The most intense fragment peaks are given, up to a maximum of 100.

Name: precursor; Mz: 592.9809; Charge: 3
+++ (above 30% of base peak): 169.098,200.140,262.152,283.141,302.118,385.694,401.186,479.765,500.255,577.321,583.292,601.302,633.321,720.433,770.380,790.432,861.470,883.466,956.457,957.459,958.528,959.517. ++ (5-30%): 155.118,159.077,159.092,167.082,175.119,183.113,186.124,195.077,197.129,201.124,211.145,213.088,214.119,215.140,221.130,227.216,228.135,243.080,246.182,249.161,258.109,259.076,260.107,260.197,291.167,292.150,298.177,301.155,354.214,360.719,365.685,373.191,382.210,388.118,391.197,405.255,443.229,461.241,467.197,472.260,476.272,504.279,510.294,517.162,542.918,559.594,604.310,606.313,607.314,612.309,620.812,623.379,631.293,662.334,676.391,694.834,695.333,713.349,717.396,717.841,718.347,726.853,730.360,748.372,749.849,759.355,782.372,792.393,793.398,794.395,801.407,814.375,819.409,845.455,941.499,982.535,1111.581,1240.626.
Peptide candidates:
* P(ox)GMVVTFAPANVTTEVK: moderate, 65%
* PGM(ox)VVTFAPANVTTEVK: very low, 35%
These differ only in where the modification sits.
From protein: Elongation factor 1-alpha (eef1a, Q92005) | Position in protein: 274-290 | Taxon: Danio rerio
Assignments for the first candidate: 246.182 is y2, 476.272 is y4, 577.321 is y5, 676.391 is y6, 790.432 is y7, 861.470 is y8, 958.528 is y9, 479.765 is y9++, 302.118 is b3, 401.186 is b4, 500.255 is b5, 601.302 is b6, 748.372 is b7, 819.409 is b8, 941.499 is y9-NH3, 583.292 is b6-H2O, 730.360 is b7-H2O, 373.191 is a4, 472.260 is a5, 283.141 is int(PAN), 382.210 is int(PANV)

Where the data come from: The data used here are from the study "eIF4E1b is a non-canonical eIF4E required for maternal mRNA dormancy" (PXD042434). Sample organism: Danio rerio. Anti-GFP agarose immunoprecipitation from oocyte or embryo lysates, on-bead tryptic digestion; nanoLC (PepMap C18, 120 min gradient) on Orbitrap Exploris 480 or Orbitrap Eclipse with FAIMS, data-dependent acquisition. Enzyme: trypsin. Frag. method: HCD.